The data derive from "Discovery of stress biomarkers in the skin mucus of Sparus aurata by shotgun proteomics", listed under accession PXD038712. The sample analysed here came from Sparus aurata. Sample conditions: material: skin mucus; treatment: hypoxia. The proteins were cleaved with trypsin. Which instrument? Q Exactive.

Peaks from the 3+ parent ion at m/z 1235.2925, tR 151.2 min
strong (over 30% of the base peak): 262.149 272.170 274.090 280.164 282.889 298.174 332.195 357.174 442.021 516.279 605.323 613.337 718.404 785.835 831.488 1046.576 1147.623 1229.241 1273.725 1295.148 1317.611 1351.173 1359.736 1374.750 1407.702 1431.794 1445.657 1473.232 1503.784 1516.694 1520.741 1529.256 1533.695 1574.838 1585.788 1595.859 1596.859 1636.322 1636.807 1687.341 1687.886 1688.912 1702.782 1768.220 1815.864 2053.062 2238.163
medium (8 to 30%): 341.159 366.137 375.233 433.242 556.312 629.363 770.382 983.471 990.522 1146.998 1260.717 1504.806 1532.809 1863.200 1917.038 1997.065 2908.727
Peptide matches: {"AFLTTLNELNDYAGQHEVIAENLTSQIITELSR": "90%"}
PTMs: none
Formula: C162H259N43O56
Precursor mass error: -5.0 ppm
Backbone bonds with an ion: 19 of 32
From protein: Formin binding protein 1 (FNBP1, A0A671X6J2)
Residues: 96-128
Organism: Sparus aurata
Observed mass: 3702.856 Da
Order taken from the database: A1-L3, N7-E8, N10-A13, G14-Q15, H16-I19, S25-Q26, T29-E30, S32-R33
Interpreted peaks:
ion	m/z
y2	262.15
b3	332.20
int(LNE)	357.17
y3	375.23
b4	433.24
b5-H2O	516.28
y5	605.32
b6-H2O	629.36
y6	718.40
y7	831.49
y9	1046.58
y10	1147.62
y11	1260.72
y24^2+	1351.17
y12	1374.75
y25^2+	1407.70
y13	1503.78
y27-NH3^2+	1520.74
y27^2+	1529.26
y14	1574.84
y28^2+	1585.79
y29^2+	1636.32
y18	2053.06
y20	2238.16